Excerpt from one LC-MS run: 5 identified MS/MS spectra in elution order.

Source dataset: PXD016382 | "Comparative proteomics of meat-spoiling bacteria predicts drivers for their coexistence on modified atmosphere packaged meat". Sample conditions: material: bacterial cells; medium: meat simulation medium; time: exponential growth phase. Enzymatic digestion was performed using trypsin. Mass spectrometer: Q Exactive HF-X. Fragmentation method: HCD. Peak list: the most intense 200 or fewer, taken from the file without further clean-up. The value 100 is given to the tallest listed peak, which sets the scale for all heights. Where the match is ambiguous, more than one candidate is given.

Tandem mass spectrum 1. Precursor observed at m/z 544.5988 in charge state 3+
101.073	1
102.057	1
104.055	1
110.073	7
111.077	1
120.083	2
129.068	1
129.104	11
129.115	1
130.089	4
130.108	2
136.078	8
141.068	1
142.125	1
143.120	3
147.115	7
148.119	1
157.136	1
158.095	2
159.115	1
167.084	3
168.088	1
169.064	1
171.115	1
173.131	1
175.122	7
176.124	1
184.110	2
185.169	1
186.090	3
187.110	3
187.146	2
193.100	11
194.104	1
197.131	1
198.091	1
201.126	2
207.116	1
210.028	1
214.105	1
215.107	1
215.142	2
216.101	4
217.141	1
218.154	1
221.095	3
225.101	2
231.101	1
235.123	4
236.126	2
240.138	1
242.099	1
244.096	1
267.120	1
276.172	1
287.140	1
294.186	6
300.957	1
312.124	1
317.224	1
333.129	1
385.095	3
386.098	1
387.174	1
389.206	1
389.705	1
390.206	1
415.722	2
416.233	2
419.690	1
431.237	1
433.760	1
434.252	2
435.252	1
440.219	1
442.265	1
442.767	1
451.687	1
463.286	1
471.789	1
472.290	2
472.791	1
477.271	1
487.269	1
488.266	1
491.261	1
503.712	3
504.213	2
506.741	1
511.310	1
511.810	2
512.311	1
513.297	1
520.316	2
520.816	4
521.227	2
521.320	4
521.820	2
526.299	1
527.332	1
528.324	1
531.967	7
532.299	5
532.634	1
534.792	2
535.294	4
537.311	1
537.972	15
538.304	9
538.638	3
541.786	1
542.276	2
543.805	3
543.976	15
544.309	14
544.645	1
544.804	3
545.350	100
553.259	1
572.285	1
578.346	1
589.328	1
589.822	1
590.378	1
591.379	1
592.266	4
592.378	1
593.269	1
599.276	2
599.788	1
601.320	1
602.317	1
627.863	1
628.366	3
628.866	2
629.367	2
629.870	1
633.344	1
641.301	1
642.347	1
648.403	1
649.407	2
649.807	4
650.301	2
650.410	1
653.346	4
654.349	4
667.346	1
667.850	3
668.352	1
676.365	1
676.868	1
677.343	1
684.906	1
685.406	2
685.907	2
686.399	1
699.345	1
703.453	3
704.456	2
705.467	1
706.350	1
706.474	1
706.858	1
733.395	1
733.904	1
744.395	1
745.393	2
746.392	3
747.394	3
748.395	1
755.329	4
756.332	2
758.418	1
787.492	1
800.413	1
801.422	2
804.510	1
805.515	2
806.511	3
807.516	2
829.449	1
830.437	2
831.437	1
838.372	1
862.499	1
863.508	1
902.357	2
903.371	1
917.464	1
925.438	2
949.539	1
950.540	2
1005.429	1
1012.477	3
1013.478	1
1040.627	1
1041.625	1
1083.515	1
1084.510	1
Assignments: y_1 +K (147.115); y_2 +F (294.186); y_4 +KD (537.311); y_8 (925.438); y_9 +S (1012.477); y_9(2+) (506.741); y_10 +A (1083.515); y_11(2+) +N (599.276); y_12(2+) +T (649.807); y_13(2+) +I (706.350); b_2 +GY (221.095); y_1-H2O (129.104); y_1-NH3 (130.089); y_12-NH3(2+) (641.301); a_2 (193.100); internal ASG-H2O (198.091); internal ASG (216.101); internal TNA (287.140); immonium E (102.057); immonium F (120.083); immonium Y (136.078); y_1-H2O 13C (130.108); y_1 13C (148.119); a_2 13C (194.104); y_9 13C (1013.478); y_10 13C (1084.510)
Peptide call: GYITNASGSEDKDFK (0.99)

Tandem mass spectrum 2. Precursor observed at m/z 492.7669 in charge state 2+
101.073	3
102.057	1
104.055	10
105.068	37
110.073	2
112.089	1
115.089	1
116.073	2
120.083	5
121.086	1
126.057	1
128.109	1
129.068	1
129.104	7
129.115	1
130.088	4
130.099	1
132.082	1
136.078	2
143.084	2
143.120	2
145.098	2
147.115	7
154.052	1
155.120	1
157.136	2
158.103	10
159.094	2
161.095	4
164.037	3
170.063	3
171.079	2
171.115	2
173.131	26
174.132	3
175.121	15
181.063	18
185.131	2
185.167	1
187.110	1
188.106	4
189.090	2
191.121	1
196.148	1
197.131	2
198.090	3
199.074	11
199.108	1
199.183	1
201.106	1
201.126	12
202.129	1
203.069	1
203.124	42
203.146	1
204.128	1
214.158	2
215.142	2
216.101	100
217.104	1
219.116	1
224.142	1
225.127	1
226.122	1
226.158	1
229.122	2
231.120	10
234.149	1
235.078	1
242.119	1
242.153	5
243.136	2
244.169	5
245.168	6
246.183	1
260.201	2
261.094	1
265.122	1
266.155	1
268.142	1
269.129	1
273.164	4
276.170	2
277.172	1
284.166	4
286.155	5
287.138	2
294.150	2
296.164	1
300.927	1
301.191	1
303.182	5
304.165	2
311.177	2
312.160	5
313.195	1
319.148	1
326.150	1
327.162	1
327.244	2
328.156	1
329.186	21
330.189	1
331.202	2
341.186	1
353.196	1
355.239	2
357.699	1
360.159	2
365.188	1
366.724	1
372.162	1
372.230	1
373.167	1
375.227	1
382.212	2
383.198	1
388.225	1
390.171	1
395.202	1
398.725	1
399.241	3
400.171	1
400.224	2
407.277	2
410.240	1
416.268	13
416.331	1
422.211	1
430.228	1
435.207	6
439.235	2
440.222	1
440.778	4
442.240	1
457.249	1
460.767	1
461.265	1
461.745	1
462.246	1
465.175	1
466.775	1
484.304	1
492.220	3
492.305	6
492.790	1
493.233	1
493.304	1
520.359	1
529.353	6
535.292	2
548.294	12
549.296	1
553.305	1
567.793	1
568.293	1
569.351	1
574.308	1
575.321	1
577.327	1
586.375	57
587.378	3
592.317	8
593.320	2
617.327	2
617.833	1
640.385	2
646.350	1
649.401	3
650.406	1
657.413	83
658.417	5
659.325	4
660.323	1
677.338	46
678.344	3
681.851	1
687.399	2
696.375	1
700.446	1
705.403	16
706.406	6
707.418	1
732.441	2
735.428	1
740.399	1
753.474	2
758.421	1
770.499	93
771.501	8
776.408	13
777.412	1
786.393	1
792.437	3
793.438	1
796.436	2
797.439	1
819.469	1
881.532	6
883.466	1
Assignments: y_1 +K (147.115); y_2 +I (260.201); y_4 +IF (520.359); y_5 +E (649.401); y_6 +M[Oxidation] (796.436); y_6(2+) (398.725); y_7 +S (883.466); y_7(2+) (442.240); b_2 +TS (189.090); b_4 +M[Oxidation]E (465.175); y_1-H2O (129.104); y_1-NH3 (130.088); y_6-CH4SO (732.441); y_6-CH4SO(2+) (366.724); y_7-CH4SO (819.469); y_7-CH4SO(2+) (410.240); b_2-H2O (171.079); a_2 (161.095); parent-CH4SO(2+) (460.767); immonium E (102.057); immonium M (104.055); immonium F (120.083); immonium F 13C (121.086); y_5 13C (650.406); y_6 13C (797.439)
Peptide call: TSM[Oxidation]EIFIK (0.90)
Likely also present: SQLAGIIQR (2+, m/z 493.30): y_1 (175.121); b_2 (216.101); y_2 (303.182); b_3 (329.186); b_4 (400.224); y_3 (416.268); b_5 (457.249); y_4 (529.353); y_5 (586.375); y_6 (657.413); y_7 (770.499)

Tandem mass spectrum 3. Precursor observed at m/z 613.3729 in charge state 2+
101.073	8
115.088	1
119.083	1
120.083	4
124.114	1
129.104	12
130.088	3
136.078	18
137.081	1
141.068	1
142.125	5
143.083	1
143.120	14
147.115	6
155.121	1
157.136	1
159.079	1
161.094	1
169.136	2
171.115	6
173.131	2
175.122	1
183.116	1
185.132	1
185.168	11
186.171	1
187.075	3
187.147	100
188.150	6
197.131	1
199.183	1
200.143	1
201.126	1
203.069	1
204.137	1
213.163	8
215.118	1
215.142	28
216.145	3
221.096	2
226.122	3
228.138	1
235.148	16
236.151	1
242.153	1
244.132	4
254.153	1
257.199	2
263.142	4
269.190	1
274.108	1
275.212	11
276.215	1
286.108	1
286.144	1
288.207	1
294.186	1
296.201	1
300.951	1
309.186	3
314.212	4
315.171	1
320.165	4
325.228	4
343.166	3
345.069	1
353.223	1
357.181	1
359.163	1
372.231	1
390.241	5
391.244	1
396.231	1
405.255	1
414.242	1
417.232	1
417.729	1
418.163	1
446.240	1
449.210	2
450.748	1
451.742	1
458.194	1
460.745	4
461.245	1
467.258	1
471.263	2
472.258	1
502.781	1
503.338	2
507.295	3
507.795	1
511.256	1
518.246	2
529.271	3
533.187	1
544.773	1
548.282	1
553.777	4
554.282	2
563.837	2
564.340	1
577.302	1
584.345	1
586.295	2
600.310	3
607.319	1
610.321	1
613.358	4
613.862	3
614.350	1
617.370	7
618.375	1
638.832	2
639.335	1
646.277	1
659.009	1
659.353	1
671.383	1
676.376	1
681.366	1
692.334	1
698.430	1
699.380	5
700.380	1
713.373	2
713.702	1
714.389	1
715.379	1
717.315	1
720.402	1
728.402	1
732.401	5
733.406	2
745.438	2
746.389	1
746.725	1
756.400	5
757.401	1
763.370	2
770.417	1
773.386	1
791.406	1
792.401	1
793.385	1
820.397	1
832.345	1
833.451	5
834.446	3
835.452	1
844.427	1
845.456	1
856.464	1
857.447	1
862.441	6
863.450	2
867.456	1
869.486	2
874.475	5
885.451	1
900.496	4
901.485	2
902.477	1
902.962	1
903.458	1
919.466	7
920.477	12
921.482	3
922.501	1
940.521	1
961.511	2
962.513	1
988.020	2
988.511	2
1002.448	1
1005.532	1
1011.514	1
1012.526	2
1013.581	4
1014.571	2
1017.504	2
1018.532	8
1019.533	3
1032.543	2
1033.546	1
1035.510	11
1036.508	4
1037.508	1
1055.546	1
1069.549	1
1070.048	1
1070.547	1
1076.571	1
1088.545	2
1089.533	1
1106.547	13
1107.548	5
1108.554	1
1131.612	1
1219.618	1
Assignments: y_1 +K (147.115); y_2 +F (294.186); y_5 +KYL (698.430); y_7 +SD (900.496); y_7(2+) (450.748); y_8 +I (1013.581); y_8(2+) (507.295); y_9(2+) +L (563.837); b_2 +VL (213.163); y_1-H2O (129.104); y_1-NH3 (130.088); y_3-NH3 (390.241); a_2 (185.168); immonium F (120.083); immonium Y (136.078); immonium Y 13C (137.081); a_2 13C (186.171); y_3-NH3 13C (391.244); y_8(2+) 13C (507.795); y_9(2+) 13C (564.340)
Peptide call: VLISDKYLFK (0.90)
Likely also present: TIVYGLDKDAVGIADSTDNIDKK (4+, m/z 613.58): b_2 (215.142); y_2 (275.212); b_3 (314.212); y_5 (617.370); y_6 (732.401); y_7 (833.451); y_8 (920.477); y_9 (1035.510); b_10 (1076.571); y_10 (1106.547)

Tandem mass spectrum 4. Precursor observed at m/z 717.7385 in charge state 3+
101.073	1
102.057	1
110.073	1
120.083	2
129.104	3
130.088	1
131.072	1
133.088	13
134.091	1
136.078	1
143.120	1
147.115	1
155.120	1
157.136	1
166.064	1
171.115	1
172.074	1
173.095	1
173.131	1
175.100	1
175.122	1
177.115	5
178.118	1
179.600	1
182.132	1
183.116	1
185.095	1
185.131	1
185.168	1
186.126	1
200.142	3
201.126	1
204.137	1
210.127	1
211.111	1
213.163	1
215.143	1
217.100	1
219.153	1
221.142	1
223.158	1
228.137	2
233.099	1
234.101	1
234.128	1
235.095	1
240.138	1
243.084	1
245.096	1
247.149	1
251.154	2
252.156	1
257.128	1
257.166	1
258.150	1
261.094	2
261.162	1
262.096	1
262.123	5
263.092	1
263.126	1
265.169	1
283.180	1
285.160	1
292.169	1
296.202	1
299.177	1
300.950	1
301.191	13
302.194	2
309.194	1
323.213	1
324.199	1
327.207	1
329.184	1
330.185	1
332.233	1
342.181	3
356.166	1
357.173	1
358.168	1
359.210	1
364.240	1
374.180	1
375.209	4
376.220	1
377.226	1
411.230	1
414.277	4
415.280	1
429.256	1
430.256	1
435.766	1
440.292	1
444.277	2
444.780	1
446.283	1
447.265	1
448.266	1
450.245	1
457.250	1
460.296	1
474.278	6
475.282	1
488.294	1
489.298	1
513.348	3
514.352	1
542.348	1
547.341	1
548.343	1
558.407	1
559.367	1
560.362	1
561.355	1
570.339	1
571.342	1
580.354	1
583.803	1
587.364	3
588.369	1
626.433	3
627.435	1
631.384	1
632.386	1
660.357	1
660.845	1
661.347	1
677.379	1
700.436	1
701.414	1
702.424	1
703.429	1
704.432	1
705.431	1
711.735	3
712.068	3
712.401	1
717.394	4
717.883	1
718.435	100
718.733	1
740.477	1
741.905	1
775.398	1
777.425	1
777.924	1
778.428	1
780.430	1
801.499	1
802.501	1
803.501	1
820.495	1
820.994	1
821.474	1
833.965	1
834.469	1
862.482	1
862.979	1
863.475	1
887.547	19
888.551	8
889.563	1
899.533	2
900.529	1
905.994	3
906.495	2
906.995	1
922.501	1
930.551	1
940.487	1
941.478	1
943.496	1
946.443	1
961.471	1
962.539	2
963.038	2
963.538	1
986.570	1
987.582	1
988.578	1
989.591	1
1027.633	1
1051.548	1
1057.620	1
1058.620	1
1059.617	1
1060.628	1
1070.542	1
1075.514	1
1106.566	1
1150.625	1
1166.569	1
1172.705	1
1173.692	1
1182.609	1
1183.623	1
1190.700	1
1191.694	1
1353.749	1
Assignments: y_1 +K (147.115); y_3 +GK (332.233); y_5 +LI (558.407); y_8 +PED (899.533); y_9 +K (1027.633); y_10 +Y (1190.700); y_11 +Y (1353.749); y_11(2+) (677.379); y_12(2+) +E (741.905); y_13(2+) +A (777.425); y_14(2+) +I (833.965); y_15(2+) +G (862.482); y_16(2+) +S (905.994); y_17(2+) +I (962.539); b_2 +QV (228.137); y_1-H2O (129.104); y_1-NH3 (130.088); b_2-H2O (210.127); b_2-NH3 (211.111); b_3-H2O (323.213); b_3-NH3 (324.199); b_4-NH3 (411.230); b_6-H2O (580.354); b_8-H2O (780.430); b_9-H2O (943.496); b_10-H2O (1106.566); a_1 (101.073); a_2 (200.142); parent-H2O(3+) (711.735); immonium E (102.057); immonium Y (136.078); parent-H2O(3+) 13C (712.068); parent-H2O(3+) 13C2 (712.401); y_13(2+) 13C (777.924); y_13(2+) 13C2 (778.428); y_14(2+) 13C (834.469); y_15(2+) 13C (862.979); y_15(2+) 13C2 (863.475); y_8 13C (900.529); y_16(2+) 13C (906.495); y_16(2+) 13C2 (906.995); y_17(2+) 13C (963.038); y_17(2+) 13C2 (963.538); y_10 13C (1191.694)
Peptide call: QVISGIAEYYKPEDLIGKK (0.99)

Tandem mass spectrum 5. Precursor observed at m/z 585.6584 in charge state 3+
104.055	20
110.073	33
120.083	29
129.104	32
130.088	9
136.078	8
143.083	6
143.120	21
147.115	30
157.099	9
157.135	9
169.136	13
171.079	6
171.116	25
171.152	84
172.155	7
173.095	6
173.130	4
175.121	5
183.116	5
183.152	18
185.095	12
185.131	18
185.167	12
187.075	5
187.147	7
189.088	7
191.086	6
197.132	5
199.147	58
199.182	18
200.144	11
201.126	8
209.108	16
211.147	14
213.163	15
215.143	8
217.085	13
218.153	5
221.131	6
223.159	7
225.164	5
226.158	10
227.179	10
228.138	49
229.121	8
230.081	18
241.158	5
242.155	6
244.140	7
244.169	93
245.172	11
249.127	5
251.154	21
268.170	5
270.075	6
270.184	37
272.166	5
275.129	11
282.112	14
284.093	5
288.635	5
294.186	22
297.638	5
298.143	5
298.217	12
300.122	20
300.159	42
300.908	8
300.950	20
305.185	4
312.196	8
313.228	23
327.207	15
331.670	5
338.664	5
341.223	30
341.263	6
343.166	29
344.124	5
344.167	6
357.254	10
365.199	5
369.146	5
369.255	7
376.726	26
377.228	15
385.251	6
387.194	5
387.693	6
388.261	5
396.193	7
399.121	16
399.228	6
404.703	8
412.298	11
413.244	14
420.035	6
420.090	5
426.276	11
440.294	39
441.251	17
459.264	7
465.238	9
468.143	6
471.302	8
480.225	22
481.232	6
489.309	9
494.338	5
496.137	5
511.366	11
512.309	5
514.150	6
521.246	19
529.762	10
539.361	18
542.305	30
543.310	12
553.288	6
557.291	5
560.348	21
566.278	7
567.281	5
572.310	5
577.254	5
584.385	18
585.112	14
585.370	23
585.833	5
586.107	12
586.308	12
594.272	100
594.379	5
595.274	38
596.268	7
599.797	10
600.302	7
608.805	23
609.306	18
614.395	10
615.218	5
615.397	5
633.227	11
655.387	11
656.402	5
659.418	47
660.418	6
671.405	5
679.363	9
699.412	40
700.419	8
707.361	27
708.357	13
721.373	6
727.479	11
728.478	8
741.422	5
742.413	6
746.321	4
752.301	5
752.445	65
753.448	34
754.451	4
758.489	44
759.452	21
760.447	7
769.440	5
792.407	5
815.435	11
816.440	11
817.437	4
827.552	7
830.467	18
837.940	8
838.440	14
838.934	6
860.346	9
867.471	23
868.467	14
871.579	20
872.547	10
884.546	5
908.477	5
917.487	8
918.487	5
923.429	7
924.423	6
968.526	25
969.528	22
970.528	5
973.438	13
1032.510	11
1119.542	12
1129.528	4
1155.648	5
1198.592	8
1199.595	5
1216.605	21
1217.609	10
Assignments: y_1 +K (147.115); y_2 +P (244.169); y_3 +I (357.254); y_4 +N (471.302); y_6 +DL (699.412); y_8 +SM (917.487); y_9 +D (1032.510); y_10 +S (1119.542); y_11 +P (1216.605); y_11(2+) (608.805); b_2 +VV (199.147); b_3 +A (270.184); b_4 +V (369.255); b_5 +G (426.276); b_6 +L (539.361); y_1-H2O (129.104); y_1-NH3 (130.088); y_2-H2O (226.158); y_11-H2O (1198.592); y_11-H2O(2+) (599.797); a_2 (171.152); a_6 (511.366); internal AVG (228.138); internal GLP (268.170); internal PSD-H2O (282.112); internal PSD (300.122); internal VAVG (327.207); internal LNI (341.223); internal DLN (343.166); internal PSDSMD (633.227); immonium M (104.055); a_2 13C (172.155); y_2 13C (245.172); internal DLN 13C (344.167); y_11-H2O(2+) 13C (600.302); y_11(2+) 13C (609.306); y_6 13C (700.419); y_8 13C (918.487); y_11-H2O 13C (1199.595); y_11 13C (1217.609)
Peptide call: VVAVGLPSDSMDLNIPK (0.99)
Likely also present: ADILVVATGLAK (2+, m/z 585.87): b_2 (187.075); y_2 (218.153); b_3 (300.159); y_4 (388.261); b_4 (413.244); y_5 (489.309); y_6 (560.348); y_7 (659.418); y_8 (758.489)